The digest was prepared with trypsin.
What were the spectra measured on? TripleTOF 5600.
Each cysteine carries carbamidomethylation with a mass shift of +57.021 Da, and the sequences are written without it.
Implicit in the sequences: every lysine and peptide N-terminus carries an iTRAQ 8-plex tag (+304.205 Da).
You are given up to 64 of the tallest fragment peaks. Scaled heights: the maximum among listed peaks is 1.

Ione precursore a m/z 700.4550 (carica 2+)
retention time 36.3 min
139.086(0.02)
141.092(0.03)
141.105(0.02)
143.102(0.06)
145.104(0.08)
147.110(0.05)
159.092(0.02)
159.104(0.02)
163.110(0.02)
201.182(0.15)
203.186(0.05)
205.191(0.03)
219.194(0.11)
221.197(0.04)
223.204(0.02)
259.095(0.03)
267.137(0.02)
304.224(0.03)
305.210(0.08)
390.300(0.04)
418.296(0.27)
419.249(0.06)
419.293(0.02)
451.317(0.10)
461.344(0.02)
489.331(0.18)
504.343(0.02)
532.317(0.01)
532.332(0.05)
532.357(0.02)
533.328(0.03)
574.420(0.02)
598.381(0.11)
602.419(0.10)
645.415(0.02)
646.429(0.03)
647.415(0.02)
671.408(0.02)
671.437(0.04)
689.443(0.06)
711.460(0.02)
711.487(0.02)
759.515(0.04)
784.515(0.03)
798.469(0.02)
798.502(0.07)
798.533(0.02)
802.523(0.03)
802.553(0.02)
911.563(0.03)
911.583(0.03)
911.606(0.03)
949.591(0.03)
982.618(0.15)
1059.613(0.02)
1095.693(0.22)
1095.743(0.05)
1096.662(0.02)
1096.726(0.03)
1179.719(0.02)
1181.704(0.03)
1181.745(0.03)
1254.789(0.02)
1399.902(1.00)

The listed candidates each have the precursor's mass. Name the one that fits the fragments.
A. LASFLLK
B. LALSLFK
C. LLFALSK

The peptide is LALSLFK (B). b and y ion matches: 6 for A, 12 for B and 4 for C.

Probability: 99%
Interpreted peaks:
y1	451.32
y2	598.38
y3	711.46
y4	798.50
y5	911.58
y6	982.62
b1	418.30
b2	489.33
b3	602.42
b4	689.44
b5	802.52
b6	949.59
b4-H2O	671.44
b5-H2O	784.52
a1	390.30
a2	461.34
a3	574.42
p	1399.90
cleaved tag	305.21